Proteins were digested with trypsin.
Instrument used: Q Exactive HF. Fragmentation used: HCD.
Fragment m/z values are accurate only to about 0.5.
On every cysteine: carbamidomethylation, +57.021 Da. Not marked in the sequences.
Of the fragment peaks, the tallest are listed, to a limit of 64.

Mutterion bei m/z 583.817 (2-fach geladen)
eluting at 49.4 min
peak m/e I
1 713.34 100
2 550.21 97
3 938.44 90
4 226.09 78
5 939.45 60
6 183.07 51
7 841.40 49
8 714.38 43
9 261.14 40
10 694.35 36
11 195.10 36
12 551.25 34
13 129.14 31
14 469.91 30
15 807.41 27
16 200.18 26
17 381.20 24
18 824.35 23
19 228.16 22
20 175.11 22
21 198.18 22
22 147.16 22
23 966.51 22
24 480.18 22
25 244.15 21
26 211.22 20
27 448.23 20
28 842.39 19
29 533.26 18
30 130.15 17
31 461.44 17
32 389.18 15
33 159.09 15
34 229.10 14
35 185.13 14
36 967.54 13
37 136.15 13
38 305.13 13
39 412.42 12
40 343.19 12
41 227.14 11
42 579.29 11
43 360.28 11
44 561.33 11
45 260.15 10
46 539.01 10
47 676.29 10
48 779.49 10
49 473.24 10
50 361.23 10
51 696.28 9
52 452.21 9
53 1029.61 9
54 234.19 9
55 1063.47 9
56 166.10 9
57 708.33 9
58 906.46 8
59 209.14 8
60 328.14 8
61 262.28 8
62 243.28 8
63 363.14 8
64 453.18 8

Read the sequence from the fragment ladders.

Precursor (2+) at m/z 583.817: neutral mass 1165.619 Da.

The y series goes from the C-terminus, and its starting value is water plus a proton (19.018):
y1 147.16: +128.14 = K/Q
y2 261.14: +113.98 = N
y3 360.28: +99.14 = V
y4 473.24: +112.96 = L/I
y 1029.61: +556.37 = an open gap
Last y ion to MH+: 137.02 = H

The b ladder begins at 1.007 (a proton) and is read from the N-terminus:
b2 195.10: +194.09 = tentatively G + H, or P + P, order unknown
b3 381.20: +186.10 = W
b4 480.18: +98.98 = V
b5 579.29: +99.11 = V
b6 694.35: +115.06 = D
b7 807.41: +113.06 = L/I
b8 906.46: +99.05 = V
MH+ less water exceeds the last b ion by 242.16, corresponding to tentatively E + L/I, or K/Q + N, order unknown

Between the cleavages of b 195.10 and y 1029.61, by the precursor mass: 57.08 = G

The matched sequence, HGWVVDLVNK, has a theoretical mass of 1165.624 Da. The steps do not tell L from I or K from Q, so the letters chosen there are not shown by the ladders.

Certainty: confident, 99%
What each peak is:
  147.16 y1
  261.14 y2
  360.28 y3
  473.24 y4
  1029.61 y9
  195.10 b2
  381.20 b3
  480.18 b4
  579.29 b5
  694.35 b6
  807.41 b7
  906.46 b8
  129.14 y1-H2O
  244.15 y2-NH3
  343.19 y3-NH3
  363.14 b3-H2O
  561.33 b5-H2O
  676.29 b6-H2O
  452.21 a4
  159.09 W immonium